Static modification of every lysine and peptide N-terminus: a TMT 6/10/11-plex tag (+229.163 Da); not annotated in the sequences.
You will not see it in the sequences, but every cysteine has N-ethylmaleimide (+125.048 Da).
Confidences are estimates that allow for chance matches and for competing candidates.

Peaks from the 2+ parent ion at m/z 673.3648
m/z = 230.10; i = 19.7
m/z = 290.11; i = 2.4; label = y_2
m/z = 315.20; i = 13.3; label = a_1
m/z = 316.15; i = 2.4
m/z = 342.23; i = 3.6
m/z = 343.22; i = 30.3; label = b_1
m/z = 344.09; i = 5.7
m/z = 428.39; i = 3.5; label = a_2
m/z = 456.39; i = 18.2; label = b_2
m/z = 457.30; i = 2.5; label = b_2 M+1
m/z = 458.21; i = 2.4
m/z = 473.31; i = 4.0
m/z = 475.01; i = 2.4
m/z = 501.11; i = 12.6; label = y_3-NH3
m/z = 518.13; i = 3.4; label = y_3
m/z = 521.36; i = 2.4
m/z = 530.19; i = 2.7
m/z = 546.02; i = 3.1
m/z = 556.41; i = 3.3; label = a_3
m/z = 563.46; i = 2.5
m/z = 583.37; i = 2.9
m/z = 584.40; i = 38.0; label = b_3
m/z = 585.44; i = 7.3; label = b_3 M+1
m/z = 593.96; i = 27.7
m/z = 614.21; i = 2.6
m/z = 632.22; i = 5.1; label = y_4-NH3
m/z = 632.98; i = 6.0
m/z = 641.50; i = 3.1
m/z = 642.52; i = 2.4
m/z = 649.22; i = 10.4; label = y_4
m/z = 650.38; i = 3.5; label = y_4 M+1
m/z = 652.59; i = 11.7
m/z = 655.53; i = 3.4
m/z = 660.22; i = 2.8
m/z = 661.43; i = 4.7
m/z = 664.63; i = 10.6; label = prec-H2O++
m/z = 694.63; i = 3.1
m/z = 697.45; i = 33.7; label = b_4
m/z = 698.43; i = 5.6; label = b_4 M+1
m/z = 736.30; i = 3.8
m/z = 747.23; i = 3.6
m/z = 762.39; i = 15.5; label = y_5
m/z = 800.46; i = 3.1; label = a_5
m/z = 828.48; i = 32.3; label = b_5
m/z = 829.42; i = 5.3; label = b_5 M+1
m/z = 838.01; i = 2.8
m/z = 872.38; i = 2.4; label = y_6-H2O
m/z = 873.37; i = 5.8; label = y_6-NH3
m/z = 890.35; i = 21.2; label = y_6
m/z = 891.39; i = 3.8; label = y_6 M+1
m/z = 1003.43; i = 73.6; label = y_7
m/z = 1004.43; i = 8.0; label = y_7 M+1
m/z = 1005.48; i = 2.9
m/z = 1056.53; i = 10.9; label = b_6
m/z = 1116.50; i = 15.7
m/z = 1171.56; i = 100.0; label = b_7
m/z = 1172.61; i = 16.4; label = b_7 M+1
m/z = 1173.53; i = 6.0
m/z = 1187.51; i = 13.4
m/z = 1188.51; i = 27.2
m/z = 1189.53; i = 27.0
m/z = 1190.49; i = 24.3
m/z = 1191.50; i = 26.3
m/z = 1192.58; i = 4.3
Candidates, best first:
* ILQIMCDR [0.99]
Mods: only the fixed ones
Molecular formula: C55[13C]4H101N14[15N]O16S2
Bond coverage: 7 of 7
Protein: Acyl-CoA dehydrogenase family member 11 (Acad11, Q80XL6)
Protein positions: 645-652
Precursor neutral mass: 1344.715 Da
Residues the ladder does not order: none

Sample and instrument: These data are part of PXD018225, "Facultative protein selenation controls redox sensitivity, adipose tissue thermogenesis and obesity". The biological source of the sample is Mus musculus. The digesting enzyme was trypsin. Instrument: LTQ Orbitrap Velos, CID. Fragment masses are of low resolution, good to about 0.5 m/z.